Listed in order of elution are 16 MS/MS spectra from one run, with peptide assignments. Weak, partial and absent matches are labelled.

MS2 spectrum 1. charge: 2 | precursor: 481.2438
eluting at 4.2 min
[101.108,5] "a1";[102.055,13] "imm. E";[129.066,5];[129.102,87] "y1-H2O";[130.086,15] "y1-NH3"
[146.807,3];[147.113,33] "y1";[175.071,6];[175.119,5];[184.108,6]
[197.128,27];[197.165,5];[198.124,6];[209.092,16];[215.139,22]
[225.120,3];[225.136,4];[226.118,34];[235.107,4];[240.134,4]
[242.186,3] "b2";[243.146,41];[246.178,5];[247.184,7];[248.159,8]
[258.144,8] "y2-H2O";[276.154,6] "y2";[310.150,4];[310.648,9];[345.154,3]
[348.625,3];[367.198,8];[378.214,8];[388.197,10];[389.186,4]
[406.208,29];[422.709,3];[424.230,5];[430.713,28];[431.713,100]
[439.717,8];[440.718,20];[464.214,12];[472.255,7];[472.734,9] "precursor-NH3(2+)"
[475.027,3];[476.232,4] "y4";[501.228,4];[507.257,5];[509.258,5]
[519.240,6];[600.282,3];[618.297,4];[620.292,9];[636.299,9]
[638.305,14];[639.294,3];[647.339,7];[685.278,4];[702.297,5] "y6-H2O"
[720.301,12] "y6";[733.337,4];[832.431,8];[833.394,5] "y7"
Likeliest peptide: KIEDAEEK
Conf.: 0.85
Chemical formula: C40H68N10O17; Source protein: Aminotransferase class V domain-containing protein (AXG93_2396s1050, A0A176VD07)

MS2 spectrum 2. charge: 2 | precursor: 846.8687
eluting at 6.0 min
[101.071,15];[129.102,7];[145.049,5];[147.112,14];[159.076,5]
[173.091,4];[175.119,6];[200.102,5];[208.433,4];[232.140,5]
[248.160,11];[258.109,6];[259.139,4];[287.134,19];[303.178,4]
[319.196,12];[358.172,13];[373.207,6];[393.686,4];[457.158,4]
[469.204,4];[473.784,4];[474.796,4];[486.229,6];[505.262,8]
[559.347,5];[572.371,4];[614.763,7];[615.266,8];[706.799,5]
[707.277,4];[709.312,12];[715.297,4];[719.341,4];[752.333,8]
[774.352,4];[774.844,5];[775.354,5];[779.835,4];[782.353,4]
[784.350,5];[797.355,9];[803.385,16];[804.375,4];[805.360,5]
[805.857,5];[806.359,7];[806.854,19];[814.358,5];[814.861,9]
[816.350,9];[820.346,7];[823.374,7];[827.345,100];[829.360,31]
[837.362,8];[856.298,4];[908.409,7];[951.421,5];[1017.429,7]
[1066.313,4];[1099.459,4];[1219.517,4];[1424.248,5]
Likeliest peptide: not identified

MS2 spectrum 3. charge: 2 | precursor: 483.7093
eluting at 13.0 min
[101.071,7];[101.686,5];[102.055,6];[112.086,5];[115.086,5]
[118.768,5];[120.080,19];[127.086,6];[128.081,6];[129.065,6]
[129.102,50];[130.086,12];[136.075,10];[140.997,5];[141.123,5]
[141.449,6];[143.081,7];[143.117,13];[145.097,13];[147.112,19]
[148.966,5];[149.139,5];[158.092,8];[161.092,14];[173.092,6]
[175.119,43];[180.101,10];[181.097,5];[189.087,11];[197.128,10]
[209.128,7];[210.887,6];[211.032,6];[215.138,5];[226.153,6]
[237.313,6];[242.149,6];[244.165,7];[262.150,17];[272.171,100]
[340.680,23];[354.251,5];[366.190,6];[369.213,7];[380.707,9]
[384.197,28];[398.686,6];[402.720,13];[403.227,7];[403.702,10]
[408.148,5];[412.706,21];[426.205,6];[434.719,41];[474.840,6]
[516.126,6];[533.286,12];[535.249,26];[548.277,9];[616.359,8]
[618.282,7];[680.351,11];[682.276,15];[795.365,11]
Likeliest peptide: none found

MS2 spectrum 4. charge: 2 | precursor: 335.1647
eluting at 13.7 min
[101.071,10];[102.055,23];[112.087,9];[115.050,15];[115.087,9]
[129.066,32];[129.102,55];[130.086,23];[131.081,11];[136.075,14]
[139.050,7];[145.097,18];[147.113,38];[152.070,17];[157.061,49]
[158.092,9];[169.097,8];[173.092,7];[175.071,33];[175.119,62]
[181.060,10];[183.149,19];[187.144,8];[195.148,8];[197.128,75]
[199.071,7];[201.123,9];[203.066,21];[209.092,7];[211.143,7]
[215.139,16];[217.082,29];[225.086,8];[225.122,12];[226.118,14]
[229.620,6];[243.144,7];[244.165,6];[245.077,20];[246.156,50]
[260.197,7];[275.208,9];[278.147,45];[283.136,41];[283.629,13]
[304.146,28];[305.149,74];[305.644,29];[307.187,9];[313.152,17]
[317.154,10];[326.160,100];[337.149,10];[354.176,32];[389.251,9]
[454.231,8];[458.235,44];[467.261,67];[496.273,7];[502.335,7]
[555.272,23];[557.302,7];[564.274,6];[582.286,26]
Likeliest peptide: unassigned

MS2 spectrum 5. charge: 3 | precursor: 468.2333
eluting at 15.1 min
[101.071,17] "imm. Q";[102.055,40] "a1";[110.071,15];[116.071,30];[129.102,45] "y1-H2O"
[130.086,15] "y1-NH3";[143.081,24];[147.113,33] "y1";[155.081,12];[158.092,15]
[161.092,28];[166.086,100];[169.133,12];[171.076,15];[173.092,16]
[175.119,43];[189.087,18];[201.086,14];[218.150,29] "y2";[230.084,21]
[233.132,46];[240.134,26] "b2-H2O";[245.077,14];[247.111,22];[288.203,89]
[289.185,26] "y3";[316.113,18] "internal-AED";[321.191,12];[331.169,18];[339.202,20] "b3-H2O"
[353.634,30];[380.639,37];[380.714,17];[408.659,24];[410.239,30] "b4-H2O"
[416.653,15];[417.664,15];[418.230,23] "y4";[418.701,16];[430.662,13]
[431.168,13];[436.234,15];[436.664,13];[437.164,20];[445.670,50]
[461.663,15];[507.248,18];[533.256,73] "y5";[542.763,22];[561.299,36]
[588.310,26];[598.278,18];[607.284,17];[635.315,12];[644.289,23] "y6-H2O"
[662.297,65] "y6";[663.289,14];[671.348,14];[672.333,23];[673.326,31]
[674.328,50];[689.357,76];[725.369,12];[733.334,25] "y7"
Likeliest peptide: EKVAQNAEDEAAK
Conf.: 0.99
Chemical formula: C57H95N17O24; Source protein: Endoplasmin homolog (AXG93_4324s1130, A0A176VZX9)

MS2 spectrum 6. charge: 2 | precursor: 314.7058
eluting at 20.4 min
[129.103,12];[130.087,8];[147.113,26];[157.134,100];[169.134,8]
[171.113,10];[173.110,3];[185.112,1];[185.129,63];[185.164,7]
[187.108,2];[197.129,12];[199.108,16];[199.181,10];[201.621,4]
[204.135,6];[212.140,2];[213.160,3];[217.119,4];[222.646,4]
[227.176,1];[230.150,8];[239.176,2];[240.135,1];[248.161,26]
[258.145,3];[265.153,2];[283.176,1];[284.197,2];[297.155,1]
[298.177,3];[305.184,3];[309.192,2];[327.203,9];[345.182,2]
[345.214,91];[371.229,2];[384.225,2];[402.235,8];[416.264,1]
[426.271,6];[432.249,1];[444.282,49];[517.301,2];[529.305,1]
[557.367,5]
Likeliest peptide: none found

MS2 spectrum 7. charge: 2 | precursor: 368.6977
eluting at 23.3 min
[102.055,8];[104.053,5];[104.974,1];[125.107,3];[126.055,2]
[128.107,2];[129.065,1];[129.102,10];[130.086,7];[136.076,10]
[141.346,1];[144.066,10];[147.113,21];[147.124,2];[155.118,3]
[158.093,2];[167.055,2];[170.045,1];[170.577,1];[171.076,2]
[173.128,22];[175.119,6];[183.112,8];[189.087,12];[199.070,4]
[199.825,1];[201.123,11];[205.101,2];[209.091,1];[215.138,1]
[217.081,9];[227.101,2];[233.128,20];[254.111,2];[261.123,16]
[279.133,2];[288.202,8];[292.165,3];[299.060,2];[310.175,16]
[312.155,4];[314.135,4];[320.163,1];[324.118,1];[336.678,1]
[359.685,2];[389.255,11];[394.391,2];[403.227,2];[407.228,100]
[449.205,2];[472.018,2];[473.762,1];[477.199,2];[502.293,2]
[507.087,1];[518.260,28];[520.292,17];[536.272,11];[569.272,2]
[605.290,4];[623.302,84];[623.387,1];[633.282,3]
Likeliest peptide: no confident match

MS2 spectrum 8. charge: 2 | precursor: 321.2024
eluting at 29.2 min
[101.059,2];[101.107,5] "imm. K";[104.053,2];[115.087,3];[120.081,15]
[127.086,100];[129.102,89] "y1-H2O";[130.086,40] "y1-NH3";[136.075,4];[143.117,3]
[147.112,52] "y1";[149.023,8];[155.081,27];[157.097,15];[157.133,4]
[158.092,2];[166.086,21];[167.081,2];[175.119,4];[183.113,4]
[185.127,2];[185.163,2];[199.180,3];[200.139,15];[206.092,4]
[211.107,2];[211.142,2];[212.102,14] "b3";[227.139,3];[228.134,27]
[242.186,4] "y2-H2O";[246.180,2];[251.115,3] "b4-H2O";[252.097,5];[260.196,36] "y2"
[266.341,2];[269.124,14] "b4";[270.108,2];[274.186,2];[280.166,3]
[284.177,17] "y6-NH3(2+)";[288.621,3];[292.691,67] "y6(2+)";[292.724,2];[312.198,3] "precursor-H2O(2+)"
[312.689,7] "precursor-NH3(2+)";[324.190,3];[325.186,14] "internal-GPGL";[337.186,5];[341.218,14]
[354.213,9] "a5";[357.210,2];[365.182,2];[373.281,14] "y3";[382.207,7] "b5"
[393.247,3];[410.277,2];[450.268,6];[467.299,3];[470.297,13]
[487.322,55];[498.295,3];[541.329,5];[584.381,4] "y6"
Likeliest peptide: GGPGLLK
Conf.: 0.30
Alternative assignments: GPGGILK 0.30

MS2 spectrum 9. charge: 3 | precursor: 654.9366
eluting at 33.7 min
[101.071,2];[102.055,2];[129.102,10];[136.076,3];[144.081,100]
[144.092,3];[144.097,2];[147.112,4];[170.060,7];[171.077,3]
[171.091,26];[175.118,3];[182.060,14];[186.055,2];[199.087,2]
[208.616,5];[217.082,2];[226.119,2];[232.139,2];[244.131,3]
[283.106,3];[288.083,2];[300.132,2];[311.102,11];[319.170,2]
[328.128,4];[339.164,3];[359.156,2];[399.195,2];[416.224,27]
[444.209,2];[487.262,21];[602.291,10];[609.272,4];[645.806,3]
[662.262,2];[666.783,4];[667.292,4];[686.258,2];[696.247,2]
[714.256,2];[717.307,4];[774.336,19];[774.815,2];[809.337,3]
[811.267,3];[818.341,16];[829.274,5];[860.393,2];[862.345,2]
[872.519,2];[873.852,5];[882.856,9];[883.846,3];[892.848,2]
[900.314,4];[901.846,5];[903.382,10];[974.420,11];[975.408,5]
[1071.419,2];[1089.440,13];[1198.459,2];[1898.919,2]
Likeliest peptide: no reliable match

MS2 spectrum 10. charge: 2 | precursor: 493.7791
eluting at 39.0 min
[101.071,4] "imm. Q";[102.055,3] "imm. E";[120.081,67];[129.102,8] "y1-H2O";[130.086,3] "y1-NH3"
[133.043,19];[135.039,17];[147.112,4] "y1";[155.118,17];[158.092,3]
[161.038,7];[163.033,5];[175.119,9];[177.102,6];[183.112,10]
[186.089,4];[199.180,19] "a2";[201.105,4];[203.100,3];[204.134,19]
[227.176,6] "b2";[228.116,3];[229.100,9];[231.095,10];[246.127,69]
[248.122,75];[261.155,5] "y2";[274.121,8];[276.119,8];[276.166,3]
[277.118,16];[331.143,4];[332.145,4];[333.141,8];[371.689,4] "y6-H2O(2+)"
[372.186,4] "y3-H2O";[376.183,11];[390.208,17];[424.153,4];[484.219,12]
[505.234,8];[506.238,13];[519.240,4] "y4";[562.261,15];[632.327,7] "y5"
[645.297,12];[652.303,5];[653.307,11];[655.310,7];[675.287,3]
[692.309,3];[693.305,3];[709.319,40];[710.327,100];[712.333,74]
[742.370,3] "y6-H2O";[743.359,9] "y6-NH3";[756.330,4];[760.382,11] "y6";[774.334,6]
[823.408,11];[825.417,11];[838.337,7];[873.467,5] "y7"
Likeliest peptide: ILQIEENK
Conf.: 0.90
Chemical formula: C43H75N11O15; Source protein: Caprin-1 dimerization domain-containing protein (AXG93_3472s1110, A0A176WQA0)
Probable co-eluting peptide: FEM[Oxidation]WGDGK, 2+, precursor 493.21. Ions: 204.13 (y2); 277.12 (b2); 376.18 (y4); 424.15 (b3); 562.26 (y5); 838.34 (y7)

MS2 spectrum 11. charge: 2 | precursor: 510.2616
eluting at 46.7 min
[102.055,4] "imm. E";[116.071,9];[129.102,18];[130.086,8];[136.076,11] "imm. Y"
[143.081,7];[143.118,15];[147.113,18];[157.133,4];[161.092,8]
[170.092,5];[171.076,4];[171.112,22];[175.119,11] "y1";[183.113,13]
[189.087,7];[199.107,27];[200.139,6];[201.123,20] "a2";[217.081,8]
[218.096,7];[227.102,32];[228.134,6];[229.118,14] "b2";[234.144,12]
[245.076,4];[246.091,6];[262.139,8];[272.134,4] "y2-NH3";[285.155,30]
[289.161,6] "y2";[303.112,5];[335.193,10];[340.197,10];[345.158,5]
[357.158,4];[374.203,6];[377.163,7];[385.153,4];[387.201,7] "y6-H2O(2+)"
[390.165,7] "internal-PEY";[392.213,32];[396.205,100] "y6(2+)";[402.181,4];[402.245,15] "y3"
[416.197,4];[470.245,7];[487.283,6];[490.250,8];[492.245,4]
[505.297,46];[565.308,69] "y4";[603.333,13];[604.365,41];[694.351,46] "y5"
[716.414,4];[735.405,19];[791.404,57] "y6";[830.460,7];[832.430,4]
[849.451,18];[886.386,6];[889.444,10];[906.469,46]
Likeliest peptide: LDPEYLNR
Conf.: 0.95
Chemical formula: C45H70N12O15
Probable co-eluting peptide: LGNMVLGTSK, 2+, precursor 510.28. Ions: 147.11 (y1); 171.11 (b2); 234.14 (y2); 285.16 (b3); 335.19 (y3); 392.21 (y4); 416.20 (b4); 505.30 (y5); 604.37 (y6); 735.41 (y7); 849.45 (y8); 906.47 (y9)

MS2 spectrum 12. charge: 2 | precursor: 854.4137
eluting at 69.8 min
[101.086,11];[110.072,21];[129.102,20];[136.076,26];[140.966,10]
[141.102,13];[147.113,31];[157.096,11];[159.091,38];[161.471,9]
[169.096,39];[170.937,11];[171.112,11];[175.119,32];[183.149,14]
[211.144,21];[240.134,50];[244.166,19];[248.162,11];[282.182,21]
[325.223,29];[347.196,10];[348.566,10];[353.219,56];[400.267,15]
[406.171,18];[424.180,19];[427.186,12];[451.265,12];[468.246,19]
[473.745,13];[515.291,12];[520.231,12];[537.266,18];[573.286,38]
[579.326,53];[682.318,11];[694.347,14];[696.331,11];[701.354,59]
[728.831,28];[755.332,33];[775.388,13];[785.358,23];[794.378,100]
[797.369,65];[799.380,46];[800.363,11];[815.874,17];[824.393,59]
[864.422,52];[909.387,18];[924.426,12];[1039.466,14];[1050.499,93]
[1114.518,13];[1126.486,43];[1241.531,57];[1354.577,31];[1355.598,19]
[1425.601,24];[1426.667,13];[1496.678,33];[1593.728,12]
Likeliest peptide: unknown

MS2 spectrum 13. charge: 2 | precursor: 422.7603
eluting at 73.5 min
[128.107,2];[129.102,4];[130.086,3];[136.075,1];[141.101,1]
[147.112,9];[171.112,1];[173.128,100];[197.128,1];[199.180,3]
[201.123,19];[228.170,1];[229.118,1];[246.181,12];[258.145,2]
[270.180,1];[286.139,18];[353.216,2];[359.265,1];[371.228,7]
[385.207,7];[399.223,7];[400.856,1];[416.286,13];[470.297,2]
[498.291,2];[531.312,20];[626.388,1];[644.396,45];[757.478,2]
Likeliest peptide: no confident match

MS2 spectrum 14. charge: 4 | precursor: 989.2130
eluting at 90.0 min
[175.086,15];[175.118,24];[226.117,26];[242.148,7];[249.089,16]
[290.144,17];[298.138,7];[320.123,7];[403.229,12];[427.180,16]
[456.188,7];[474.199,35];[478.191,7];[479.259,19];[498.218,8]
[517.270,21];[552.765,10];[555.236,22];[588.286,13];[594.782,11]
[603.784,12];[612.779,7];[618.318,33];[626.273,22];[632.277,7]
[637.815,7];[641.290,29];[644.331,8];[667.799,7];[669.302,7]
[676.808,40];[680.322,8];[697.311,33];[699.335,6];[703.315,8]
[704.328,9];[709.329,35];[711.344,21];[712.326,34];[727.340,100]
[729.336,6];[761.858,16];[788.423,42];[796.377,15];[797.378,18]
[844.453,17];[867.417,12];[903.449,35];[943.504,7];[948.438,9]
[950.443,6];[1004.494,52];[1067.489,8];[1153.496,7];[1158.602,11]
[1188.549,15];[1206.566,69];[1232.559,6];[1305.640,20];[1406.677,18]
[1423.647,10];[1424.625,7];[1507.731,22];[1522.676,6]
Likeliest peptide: not identified

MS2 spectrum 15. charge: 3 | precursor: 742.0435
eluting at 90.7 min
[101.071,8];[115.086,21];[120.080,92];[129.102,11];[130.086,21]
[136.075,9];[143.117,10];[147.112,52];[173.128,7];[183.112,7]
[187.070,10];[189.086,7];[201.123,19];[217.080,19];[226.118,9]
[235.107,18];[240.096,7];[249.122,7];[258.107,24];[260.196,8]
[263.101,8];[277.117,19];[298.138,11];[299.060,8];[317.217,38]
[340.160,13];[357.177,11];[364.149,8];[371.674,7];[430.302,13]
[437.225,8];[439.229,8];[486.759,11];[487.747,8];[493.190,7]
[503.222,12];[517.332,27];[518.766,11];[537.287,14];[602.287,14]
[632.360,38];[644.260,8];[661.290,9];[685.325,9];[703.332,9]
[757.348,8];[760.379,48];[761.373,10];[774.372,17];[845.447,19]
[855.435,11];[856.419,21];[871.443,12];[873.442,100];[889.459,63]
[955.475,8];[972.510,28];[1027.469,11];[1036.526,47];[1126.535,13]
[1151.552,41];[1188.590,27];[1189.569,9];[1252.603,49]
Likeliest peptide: no reliable match

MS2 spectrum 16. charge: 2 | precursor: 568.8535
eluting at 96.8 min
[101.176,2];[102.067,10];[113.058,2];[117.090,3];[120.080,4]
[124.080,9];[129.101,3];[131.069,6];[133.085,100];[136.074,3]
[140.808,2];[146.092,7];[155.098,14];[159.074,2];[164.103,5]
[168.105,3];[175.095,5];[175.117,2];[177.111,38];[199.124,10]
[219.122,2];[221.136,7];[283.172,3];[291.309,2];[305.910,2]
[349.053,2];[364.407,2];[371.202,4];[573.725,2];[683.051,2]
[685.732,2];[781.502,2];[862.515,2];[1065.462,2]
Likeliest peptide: no reliable match

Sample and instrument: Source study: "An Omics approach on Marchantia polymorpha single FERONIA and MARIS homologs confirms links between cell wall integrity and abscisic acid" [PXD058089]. Taxon: Marchantia polymorpha. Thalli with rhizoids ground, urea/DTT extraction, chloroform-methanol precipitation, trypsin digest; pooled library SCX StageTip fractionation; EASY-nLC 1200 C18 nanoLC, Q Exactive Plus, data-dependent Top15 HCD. Recorded for this sample: run type: fraction series; material: thallus with rhizoids; pooled conditions: Tak-1, Tak-2, Mpfer-1, Mpmri-1; extract: strong cation exchange fractionation; fraction: SCX fraction 5. Proteolysis was carried out with trypsin. Instrument and fragmentation method: Q Exactive Plus, HCD.